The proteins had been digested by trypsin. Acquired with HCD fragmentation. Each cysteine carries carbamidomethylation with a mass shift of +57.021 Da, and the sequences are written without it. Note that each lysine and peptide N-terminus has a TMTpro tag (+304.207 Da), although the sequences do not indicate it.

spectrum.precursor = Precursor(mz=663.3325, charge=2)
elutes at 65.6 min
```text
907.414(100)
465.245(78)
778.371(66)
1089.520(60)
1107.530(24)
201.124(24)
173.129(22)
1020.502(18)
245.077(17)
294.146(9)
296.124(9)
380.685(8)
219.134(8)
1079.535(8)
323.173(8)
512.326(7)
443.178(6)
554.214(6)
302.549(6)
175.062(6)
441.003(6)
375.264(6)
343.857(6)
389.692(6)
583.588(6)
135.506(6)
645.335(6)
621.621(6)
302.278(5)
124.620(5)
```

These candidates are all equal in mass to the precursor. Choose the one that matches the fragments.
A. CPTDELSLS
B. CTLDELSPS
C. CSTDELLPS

Chosen: A (CPTDELSLS). Matched b and y ions stand at 6 for A, 1 for B and 1 for C.

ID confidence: almost certain
Ion assignments:
* 907.41 = b5
* 465.25 = b1
* 778.37 = b4
* 1089.52 = b7-H2O
* 1107.53 = b7
* 201.12 = y2-H2O
* 1020.50 = b6
* 245.08 = int(DE)
* 219.13 = y2
* 1079.54 = a7
* 443.18 = int(PTDE)
* 645.34 = b3-H2O